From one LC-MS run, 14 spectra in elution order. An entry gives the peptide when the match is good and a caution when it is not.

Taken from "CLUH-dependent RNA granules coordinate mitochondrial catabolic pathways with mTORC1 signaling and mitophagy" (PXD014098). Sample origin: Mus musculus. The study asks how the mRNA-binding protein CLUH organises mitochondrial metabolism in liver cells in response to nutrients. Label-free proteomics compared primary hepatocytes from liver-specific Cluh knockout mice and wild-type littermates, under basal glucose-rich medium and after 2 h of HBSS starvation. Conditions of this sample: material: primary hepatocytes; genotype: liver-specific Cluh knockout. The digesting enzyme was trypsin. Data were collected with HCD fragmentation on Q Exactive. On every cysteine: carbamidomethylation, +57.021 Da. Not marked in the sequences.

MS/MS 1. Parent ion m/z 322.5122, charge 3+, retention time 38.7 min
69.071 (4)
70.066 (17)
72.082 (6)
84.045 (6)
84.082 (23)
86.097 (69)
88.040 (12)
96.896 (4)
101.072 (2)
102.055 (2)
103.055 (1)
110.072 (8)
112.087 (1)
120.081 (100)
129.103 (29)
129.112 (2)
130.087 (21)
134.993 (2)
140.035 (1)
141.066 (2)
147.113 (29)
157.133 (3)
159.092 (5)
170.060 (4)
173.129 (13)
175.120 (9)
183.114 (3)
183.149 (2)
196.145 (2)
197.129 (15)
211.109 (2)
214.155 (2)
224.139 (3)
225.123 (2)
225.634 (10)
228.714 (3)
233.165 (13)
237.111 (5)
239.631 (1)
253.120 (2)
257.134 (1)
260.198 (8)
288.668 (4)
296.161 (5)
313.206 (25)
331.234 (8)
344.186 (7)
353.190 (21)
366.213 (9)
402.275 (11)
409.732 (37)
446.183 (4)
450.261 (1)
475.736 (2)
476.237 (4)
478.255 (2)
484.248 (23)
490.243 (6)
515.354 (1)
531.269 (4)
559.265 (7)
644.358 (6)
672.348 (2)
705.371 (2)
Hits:
1. FIERCIK - 85%
Modifications: only the fixed ones
Error: -1.7 ppm
Backbone bonds with an ion: 5 of 6
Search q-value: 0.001
Annotation: 84.045 Imm-E-H2O, 84.082 Imm-K-NH3, 86.097 Imm-L/I, 102.055 Imm-E, 112.087 Imm-R-NH3, 120.081 Imm-F, 129.103 y1-H2O+, 130.087 y1-NH3+, 147.113 y1+, 233.165 a2+, 260.198 y2+, 288.668 y4++, 344.186 y5-H2O++, 353.190 y5++, 409.732 y6++, 446.183 int(ERC), 559.265 int(IERC), 705.371 y5+

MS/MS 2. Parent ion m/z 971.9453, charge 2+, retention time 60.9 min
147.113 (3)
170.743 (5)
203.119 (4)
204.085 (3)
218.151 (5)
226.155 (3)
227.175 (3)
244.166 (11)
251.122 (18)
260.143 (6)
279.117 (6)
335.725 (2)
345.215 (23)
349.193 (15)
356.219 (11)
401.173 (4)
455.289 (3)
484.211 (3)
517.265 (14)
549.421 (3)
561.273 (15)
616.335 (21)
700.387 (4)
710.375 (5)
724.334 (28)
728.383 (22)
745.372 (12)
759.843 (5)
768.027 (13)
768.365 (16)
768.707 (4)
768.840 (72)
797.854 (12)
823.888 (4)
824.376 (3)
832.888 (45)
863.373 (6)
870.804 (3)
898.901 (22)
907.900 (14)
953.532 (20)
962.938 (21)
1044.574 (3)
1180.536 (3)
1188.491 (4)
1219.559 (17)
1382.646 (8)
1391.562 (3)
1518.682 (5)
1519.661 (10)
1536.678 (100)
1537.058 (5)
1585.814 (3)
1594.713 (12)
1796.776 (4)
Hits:
1. FMKPGGENSRDYPDMAK - 90%
Modifications: none
Error: +2.4 ppm
Backbone bonds with an ion: 7 of 16
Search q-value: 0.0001
Annotation: 147.113 y1+, 218.151 y2+, 226.155 int(KP), 251.122 a2+, 260.143 int(MK), 279.117 b2+, 349.193 y3+, 561.273 y5+, 724.334 y6+, 759.843 y14-H2O++, 768.840 y14++, 797.854 b14++, 823.888 y15-H2O++, 824.376 y15-NH3++, 832.888 y15++, 863.373 b15++, 898.901 b16++, 962.938 precursor-H2O++, 1219.559 b11+, 1518.682 y14-H2O+, 1519.661 y14-NH3+, 1536.678 y14+, 1594.713 b14+, 1796.776 b16+

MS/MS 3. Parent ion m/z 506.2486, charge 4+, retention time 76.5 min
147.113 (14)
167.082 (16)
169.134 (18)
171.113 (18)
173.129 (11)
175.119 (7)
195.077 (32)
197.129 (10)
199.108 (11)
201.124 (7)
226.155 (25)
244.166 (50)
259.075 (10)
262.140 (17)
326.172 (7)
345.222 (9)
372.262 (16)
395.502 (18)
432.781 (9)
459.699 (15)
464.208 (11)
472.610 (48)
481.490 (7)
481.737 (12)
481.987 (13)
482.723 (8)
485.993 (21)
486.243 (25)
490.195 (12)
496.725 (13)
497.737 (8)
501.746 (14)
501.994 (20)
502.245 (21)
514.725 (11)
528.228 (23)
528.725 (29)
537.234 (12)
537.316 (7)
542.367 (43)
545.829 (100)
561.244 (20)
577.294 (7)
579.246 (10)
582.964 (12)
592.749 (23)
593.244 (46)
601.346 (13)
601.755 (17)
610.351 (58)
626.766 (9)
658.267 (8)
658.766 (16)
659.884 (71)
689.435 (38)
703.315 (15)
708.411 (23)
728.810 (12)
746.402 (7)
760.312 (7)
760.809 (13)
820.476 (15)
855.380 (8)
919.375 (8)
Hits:
1. QM[Oxidation]NQRFDHEMFGLKPK - 99%
Modifications: oxidation on M2
Error: +2.1 ppm
Backbone bonds with an ion: 8 of 15
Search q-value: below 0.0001
Annotation: 147.113 y1+, 226.155 y2-H2O+, 244.166 y2+, 259.075 b2-NH3+, 345.222 y6++, 372.262 y3+, 459.699 b7-H2O++, 501.746 precursor-H2O++++, 501.994 precursor-NH3++++, 502.245 precursor-NH3++++ M+1, 528.228 b8-H2O++, 528.725 b8-NH3++, 537.234 b8++, 542.367 y5+, 582.964 y14+++, 592.749 b9-H2O++, 593.244 b9-NH3++, 601.755 b9++, 658.267 b10-H2O++, 658.766 b10-NH3++, 689.435 y6+, 760.312 b12-H2O++, 760.809 b12-NH3++, 820.476 y7+, 919.375 b7-NH3+

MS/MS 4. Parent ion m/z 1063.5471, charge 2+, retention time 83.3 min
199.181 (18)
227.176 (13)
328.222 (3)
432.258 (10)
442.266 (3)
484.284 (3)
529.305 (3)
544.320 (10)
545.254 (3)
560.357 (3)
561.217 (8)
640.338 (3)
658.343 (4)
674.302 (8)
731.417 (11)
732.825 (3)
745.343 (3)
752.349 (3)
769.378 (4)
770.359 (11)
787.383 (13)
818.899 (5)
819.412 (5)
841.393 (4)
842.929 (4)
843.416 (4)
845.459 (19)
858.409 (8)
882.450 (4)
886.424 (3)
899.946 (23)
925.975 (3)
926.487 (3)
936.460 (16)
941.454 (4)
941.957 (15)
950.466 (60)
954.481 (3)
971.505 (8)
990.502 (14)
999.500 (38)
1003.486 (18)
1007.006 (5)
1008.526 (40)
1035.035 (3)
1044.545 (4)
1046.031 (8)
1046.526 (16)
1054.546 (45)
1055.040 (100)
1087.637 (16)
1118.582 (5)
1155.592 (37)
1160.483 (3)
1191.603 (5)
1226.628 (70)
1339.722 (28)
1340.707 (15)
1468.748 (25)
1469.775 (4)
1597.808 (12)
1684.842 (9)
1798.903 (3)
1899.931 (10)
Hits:
1. LITNSEEIAFYNGNKREK - 99%
Modifications: none
Error: -0.3 ppm
Backbone bonds with an ion: 16 of 17
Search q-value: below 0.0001
Annotation: 199.181 a2+, 227.176 b2+, 328.222 b3+, 432.258 y3+, 442.266 b4+, 529.305 b5+, 560.357 y4+, 640.338 b6-H2O+, 658.343 b6+, 731.417 y6+, 769.378 b7-H2O+, 770.359 b7-NH3+, 787.383 b7+, 842.929 y14++, 845.459 y7+, 882.450 b8-H2O+, 899.946 y15++, 925.975 b16++, 941.454 y16-H2O++, 941.957 y16-NH3++, 950.466 y16++, 954.481 b9-NH3+, 971.505 b9+, 990.502 b17++, 1007.006 y17++, 1008.526 y8+, 1054.546 precursor-H2O++, 1055.040 precursor-NH3++, 1118.582 b10+, 1155.592 y9+, 1226.628 y10+, 1339.722 y11+, 1468.748 y12+, 1597.808 y13+, 1684.842 y14+, 1798.903 y15+, 1899.931 y16+

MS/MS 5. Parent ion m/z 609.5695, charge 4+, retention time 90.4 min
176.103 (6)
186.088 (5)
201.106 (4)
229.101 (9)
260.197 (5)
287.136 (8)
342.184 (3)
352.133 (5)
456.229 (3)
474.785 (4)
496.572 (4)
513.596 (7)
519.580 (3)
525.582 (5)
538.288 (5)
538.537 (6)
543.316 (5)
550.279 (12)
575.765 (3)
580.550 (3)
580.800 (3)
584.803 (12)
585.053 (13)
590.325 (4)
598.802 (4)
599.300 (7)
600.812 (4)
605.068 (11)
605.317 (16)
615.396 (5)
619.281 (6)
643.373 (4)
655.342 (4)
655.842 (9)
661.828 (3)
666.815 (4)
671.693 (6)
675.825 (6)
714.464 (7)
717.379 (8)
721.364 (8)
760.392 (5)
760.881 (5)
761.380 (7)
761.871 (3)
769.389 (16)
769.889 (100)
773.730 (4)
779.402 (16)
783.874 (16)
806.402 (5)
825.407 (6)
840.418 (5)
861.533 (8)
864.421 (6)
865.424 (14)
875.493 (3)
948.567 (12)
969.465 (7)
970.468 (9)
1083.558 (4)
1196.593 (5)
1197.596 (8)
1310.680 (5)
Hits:
1. VGEHNGGRDLDSLHSFVLRQAK - 99%
Modifications: none
Error: +1.0 ppm
Backbone bonds with an ion: 11 of 21
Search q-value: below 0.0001
Annotation: 474.785 y8++, 496.572 b14+++, 525.582 b15+++, 538.288 y19++++, 538.537 y19++++ M+1, 543.316 y9++, 575.765 b11++, 584.803 y21++++, 585.053 y21++++ M+1, 605.068 precursor-H2O++++, 605.317 precursor-NH3++++, 615.396 y5+, 619.281 b12++, 643.373 y11++, 666.815 b13-H2O++, 671.693 y18+++, 675.825 b13++, 714.464 y6+, 717.379 y19+++, 760.392 y20+++, 779.402 y21+++, 861.533 y7+, 948.567 y8+
Likely also present: TGQPMINLYTDRETGK, 3+, precursor 608.64. Ions: 287.136 b3+, 590.325 y5+, 806.402 y7+, 969.465 y8+, 1196.593 y10+

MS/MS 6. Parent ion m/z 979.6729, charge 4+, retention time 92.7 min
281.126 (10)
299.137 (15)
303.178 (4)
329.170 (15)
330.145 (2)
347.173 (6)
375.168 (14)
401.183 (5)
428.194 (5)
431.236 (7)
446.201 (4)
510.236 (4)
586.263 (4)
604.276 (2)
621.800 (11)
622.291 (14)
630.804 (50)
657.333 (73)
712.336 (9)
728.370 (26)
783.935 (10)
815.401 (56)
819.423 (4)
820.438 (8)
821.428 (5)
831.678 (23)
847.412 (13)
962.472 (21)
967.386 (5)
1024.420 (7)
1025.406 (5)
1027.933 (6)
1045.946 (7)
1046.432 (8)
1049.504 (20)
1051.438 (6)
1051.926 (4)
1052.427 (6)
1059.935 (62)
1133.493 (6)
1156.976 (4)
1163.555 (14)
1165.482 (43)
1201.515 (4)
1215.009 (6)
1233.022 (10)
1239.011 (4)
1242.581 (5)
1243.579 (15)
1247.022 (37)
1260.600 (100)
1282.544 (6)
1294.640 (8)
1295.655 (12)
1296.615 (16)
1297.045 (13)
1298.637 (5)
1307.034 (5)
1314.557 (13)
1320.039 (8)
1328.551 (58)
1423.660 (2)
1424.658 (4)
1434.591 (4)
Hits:
1. VANYQRDGPM[Oxidation]CMHDNQGGAPNYYPNSFSAPEQQR - 50%
2. VANYQRDGPMCM[Oxidation]HDNQGGAPNYYPNSFSAPEQQR - 40%
Localization is not certain.
Annotation under the best match: 281.126 int(PNS-H2O), 299.137 int(PNS), 303.178 y2+, 329.170 y5++, 375.168 int(PNY), 431.236 y3+, 604.276 int(PNSFSA), 621.800 y11-H2O++, 622.291 y11-NH3++, 630.804 y11++, 657.333 y5+, 712.336 y12++, 728.370 y6+, 815.401 y7+, 831.678 b22+++, 847.412 b7+, 962.472 y8+, 967.386 b16++, 1024.420 b18++, 1049.504 y9+, 1059.935 b19++, 1156.976 b21-NH3++, 1163.555 y10+, 1165.482 b21++, 1242.581 y11-H2O+, 1243.579 y11-NH3+, 1247.022 b22++, 1260.600 y11+, 1320.039 b23-NH3++, 1328.551 b23++, 1423.660 y12+

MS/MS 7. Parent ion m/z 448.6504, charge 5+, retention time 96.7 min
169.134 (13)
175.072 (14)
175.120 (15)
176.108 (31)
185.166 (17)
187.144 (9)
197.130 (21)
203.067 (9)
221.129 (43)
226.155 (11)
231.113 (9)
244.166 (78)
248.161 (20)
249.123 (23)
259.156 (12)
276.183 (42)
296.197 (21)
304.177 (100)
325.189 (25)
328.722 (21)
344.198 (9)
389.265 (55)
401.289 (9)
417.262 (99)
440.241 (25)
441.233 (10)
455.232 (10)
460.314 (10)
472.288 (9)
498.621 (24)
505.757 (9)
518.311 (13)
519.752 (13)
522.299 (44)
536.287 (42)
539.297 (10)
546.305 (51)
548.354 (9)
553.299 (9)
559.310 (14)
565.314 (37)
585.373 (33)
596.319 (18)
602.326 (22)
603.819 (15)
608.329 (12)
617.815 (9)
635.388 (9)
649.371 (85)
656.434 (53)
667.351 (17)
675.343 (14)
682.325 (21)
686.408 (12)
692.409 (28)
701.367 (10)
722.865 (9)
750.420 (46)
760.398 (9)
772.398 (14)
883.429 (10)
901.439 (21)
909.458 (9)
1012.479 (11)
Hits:
1. RFLEEATRVSQEHPVVLTK - 90%
Modifications: none
Error: +1.6 ppm
Backbone bonds with an ion: 8 of 18
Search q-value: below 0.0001
Annotation: 248.161 y2+, 276.183 a2+, 296.197 int(PVV), 304.177 b2+, 328.722 y6++, 389.265 a3+, 417.262 b3+, 460.314 y4+, 498.621 y13+++, 518.311 a4+, 522.299 y14+++, 546.305 b4+, 565.314 y15+++, 608.329 y16+++, 656.434 y6+, 675.343 b5+

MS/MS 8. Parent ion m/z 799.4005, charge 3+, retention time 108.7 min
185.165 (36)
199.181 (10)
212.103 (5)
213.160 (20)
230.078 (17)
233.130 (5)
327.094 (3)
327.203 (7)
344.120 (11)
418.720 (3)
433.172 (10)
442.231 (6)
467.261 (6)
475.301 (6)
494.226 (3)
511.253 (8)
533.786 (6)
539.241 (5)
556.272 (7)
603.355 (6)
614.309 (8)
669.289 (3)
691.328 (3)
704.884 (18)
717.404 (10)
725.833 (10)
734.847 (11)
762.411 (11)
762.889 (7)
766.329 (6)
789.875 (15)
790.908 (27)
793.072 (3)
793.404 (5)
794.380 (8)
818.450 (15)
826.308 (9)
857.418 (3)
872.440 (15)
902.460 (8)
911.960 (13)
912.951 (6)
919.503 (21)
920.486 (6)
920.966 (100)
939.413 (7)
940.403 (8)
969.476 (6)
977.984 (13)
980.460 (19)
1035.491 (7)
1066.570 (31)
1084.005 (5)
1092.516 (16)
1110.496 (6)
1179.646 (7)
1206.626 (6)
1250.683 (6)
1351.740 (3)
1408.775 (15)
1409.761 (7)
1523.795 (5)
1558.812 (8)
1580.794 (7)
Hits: no peptide assigned

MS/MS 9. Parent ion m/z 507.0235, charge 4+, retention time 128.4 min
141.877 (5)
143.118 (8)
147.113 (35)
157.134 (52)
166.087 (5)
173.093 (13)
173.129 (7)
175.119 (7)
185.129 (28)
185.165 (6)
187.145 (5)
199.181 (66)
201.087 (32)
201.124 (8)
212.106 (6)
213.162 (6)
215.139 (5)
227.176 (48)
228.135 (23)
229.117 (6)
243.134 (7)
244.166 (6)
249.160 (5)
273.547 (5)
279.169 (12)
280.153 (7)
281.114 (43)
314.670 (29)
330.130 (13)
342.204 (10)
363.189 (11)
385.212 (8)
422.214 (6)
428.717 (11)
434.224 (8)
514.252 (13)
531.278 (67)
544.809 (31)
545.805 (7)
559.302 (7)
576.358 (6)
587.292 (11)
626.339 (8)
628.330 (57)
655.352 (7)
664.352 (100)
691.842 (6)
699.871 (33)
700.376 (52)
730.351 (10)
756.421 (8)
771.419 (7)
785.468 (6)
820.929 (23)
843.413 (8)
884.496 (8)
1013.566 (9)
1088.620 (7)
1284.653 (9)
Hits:
1. AIAEELAPERGFLPPASEK - 99%
Modifications: none
Error: +3.5 ppm
Backbone bonds with an ion: 11 of 18
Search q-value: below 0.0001
Annotation: 147.113 y1+, 157.134 a2+, 173.093 y3-H2O++, 185.129 b2+, 201.087 int(AE), 215.139 int(EL-CO), 243.134 int(EL), 314.670 y6++, 330.130 int(AEE), 363.189 y3+, 385.212 b4+, 434.224 y4+, 514.252 b5+, 531.278 y5+, 587.292 int(PERGF), 628.330 y6+, 655.352 y12-H2O++, 664.352 y12++, 699.871 y13++, 700.376 int(PERGFL), 756.421 y14++, 820.929 y15++, 1284.653 b12+

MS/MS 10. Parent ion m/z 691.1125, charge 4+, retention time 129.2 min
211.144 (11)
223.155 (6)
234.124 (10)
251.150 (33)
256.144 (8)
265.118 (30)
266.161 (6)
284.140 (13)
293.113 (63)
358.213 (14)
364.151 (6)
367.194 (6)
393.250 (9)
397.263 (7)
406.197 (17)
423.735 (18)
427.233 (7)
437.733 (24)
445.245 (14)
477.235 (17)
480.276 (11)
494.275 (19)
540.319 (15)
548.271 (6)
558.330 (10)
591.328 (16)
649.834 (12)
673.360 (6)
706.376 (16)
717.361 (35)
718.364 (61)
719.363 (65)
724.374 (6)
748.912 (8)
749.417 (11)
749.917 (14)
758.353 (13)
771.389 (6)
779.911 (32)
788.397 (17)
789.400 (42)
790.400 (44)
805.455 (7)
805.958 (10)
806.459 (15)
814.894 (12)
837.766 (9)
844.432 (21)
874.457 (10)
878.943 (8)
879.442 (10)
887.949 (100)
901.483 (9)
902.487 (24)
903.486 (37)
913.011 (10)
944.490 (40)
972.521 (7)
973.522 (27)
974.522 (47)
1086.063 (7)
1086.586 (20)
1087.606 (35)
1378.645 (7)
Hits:
1. IHKPDPWLSEFLSQYRETHHIK - 90%
Modifications: none
Error: +2.6 ppm
Backbone bonds with an ion: 8 of 21
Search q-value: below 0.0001
Annotation: 223.155 a2+, 251.150 b2+, 364.151 int(SEF), 437.733 b7++, 477.235 int(LSEF), 494.275 b8++, 591.328 b5+, 649.834 y10++, 706.376 y11++, 724.374 y17+++, 779.911 y12++, 837.766 y20+++, 844.432 y13++, 874.457 b7+, 878.943 y14-H2O++, 879.442 y14-NH3++, 887.949 y14++, 903.486 y7-NH3+, 944.490 y15++, 1086.063 y17++

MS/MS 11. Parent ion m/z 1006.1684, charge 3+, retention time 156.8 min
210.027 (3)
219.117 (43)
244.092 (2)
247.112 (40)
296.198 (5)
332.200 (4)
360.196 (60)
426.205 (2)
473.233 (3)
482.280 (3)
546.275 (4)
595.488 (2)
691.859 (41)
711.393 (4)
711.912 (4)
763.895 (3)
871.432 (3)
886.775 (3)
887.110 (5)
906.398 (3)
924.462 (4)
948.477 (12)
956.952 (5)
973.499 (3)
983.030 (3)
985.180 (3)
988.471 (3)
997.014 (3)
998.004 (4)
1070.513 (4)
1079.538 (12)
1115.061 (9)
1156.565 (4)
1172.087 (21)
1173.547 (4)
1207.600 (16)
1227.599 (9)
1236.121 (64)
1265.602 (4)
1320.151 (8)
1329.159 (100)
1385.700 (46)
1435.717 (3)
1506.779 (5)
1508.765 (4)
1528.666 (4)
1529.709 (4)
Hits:
1. M[Oxidation]VIWGANAYVTEEDSRIYQGIRDVSK - 90%
Modifications: oxidation on M1
Error: +2.4 ppm
Backbone bonds with an ion: 11 of 25
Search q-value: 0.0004
Annotation: 219.117 a2+, 247.112 b2+, 296.198 b3-CH4SO+, 332.200 a3+, 360.196 b3+, 482.280 b4-CH4SO+, 546.275 b4+, 711.393 y12++, 948.477 y16++, 998.004 y17++, 1079.538 y18++, 1115.061 y19++, 1172.087 y20++, 1207.600 y21++, 1227.599 y22-NH3++, 1236.121 y22++, 1320.151 y23-H2O++, 1329.159 y23++, 1385.700 y24++, 1435.717 b25++

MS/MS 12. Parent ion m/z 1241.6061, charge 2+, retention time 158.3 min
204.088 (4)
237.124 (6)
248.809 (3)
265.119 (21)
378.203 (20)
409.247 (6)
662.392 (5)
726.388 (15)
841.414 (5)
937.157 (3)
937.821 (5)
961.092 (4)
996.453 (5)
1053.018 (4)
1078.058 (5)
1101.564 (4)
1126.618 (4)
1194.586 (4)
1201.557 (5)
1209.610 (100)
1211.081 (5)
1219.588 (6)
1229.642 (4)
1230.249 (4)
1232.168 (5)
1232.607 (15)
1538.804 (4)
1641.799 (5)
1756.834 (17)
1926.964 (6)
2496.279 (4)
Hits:
1. TYIITCQYDVLRDDGLM[Oxidation]YVK - 90%
Modifications: oxidation on M17
Error: +2.3 ppm
Backbone bonds with an ion: 6 of 19
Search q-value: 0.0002
Annotation: 237.124 a2+, 265.119 b2+, 378.203 b3+, 409.247 y3+, 662.392 y6-CH4SO+, 726.388 y6+, 841.414 y7+, 996.453 y16++, 1053.018 y17++, 1209.610 precursor-CH4SO++, 1232.607 precursor-H2O++, 1641.799 b13+, 1756.834 b14+

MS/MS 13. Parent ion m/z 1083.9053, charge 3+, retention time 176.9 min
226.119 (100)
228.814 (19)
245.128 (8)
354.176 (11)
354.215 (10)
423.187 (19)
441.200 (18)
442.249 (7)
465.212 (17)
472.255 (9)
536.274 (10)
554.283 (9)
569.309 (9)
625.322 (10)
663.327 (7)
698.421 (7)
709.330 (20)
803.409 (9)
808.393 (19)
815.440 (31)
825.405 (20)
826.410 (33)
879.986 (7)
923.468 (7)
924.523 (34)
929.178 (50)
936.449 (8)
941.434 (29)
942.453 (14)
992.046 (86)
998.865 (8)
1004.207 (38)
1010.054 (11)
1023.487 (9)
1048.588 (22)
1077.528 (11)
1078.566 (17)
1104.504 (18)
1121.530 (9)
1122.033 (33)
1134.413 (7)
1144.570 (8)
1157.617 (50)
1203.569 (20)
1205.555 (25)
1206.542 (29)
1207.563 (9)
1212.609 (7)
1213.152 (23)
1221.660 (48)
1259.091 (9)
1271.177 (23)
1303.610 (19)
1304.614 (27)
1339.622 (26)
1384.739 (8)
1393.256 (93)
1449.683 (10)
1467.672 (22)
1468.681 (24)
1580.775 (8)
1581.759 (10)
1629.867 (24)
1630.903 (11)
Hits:
1. [Gln->pyro-Glu]-QQPQPFVQSMLPQKPHFGAVEETFRIVK - 90%
Modifications: cyclisation to pyroglutamate on the N-terminus
Error: +4.2 ppm
Backbone bonds with an ion: 9 of 27
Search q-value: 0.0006
Annotation: 354.176 int(QPQ), 354.215 int(PQK), 465.212 b4+, 472.255 int(QPFV), 569.309 int(PQPFV), 709.330 b6+, 808.393 b7+, 815.440 y14++, 936.449 b8+, 992.046 y17++, 1004.207 y26+++, 1023.487 b9+, 1048.588 y18++, 1157.617 y20++, 1213.152 y21-NH3++, 1221.660 y21++, 1271.177 y22++, 1384.739 y24-NH3++, 1393.256 y24++, 1629.867 y14+

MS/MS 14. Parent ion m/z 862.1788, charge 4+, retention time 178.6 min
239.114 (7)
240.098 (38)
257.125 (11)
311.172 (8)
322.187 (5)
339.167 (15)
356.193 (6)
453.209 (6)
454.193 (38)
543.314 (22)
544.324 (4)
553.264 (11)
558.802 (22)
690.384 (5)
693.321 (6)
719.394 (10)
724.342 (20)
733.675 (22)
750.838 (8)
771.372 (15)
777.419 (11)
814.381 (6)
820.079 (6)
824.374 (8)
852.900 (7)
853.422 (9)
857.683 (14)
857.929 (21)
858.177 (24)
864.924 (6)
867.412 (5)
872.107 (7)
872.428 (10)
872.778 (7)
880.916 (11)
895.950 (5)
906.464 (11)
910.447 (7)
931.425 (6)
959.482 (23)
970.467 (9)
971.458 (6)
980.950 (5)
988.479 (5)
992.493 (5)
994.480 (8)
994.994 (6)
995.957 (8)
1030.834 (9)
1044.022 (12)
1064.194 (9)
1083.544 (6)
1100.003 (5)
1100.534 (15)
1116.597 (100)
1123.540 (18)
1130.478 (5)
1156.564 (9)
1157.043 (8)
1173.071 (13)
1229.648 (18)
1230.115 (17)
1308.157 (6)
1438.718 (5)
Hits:
1. QQVDVFDGVLVCTGHHTDAHLPLESFPGIEK - 99%
Modifications: only the fixed ones
Error: +2.6 ppm
Backbone bonds with an ion: 17 of 30
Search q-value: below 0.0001
Annotation: 239.114 b2-H2O+, 240.098 b2-NH3+, 257.125 b2+, 322.187 int(AHL), 339.167 b3-NH3+, 356.193 b3+, 453.209 b4-H2O+, 454.193 b4-NH3+, 543.314 y5+, 553.264 b5-NH3+, 558.802 y10++, 690.384 y6+, 719.394 y13++, 777.419 y7+, 814.381 b7-H2O+, 820.079 y22+++, 857.683 precursor-H2O++++, 857.929 precursor-NH3++++, 858.177 precursor-NH3++++ M+1, 872.107 y24+++, 895.950 y16++, 906.464 y8+, 910.447 y25+++, 959.482 y26+++, 970.467 b9-H2O+, 971.458 b9-NH3+, 988.479 b9+, 992.493 y27+++, 995.957 b18-H2O++, 1030.834 y28+++, 1083.544 b10-H2O+, 1100.003 b20-H2O++, 1100.534 b30+++, 1116.597 y10+, 1123.540 y20++, 1156.564 b21-H2O++, 1157.043 b21-NH3++, 1173.071 y21++, 1438.718 y26++